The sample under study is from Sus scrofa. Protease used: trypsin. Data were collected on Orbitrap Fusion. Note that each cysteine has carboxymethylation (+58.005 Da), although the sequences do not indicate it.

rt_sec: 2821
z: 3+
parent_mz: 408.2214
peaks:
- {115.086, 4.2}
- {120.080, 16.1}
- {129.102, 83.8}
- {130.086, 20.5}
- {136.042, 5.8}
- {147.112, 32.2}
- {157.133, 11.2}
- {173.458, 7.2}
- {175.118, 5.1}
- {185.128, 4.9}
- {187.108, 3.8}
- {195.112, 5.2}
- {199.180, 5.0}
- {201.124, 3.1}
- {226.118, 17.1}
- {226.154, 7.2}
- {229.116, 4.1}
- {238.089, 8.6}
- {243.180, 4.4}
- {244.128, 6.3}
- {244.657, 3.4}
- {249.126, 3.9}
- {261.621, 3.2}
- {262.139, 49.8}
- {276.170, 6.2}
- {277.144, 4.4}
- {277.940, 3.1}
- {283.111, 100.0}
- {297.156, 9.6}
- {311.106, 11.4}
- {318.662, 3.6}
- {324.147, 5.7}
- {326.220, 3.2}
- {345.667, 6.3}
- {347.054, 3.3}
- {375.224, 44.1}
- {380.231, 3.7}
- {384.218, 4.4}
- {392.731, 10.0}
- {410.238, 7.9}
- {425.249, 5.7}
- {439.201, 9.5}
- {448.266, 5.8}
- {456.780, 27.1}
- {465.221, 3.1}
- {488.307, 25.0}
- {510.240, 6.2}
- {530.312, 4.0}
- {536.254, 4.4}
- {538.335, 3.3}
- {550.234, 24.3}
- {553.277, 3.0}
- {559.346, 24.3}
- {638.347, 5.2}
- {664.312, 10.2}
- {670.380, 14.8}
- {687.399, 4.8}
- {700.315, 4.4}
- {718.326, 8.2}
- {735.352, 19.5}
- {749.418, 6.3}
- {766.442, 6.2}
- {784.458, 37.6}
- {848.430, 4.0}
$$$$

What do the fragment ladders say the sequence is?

The precursor m/z of 408.2214 at charge 3+ translates to a neutral mass of 1221.642 Da.

y ladder (C-terminus first), start = water + proton (19.018):
y1 147.112: +128.094 = K
y2 262.139: +115.027 = D
y3 375.224: +113.085 = L/I
y4 488.307: +113.083 = L/I
y5 559.346: +71.039 = A
y6 687.399: +128.053 = Q
y7 784.458: +97.059 = P
Gap between the last y ion and the whole peptide (MH+): 438.19 = an open gap

b series, reading in from the N-terminus, initial value a proton (1.007):
b2 311.106: +310.099 = a gap, perhaps M(+15.99) + Y
b3 439.201: +128.095 = K
b4 536.254: +97.053 = P
b5 664.312: +128.058 = Q
b6 735.352: +71.040 = A
b7 848.430: +113.078 = L/I
Whole peptide (MH+, less water) minus the last b ion: 356.21 = an open gap

From these steps alone: <gap 310.099>KPQALLDK. Mass does not tell L from I, so L stands for either.

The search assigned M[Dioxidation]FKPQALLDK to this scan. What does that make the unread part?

M[Dioxidation]F accounts for the 310.099 gap (calc. 310.099).
Its calculated mass is 1221.643 Da, and the precursor gives 1221.642.

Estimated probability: 90%
Marked peaks:
283.11 → a2
129.10 → y1-18
262.14 → y2
375.22 → y3
784.46 → y7
147.11 → y1
456.78 → y8^2
488.31 → y4
559.35 → y5
130.09 → y1-17
735.35 → b6
226.12 → int PQ
120.08 → imm F
670.38 → y6-17
311.11 → b2
157.13 → int AL-28
664.31 → b5
392.73 → y7^2
297.16 → int PQA
439.20 → b3
718.33 → b6-17
410.24 → int PQAL
226.15 → int KP
244.13 → y2-18
276.17 → int FK
766.44 → y7-18
448.27 → y8-17^2
136.04 → a1
425.25 → int KPQA
324.15 → b5-17^2
638.35 → int PQALLD
185.13 → int AL
687.40 → y6
536.25 → b4
384.22 → y7-17^2
229.12 → int LD
530.31 → y9^2
848.43 → b7
244.66 → y4^2
201.12 → int LD-28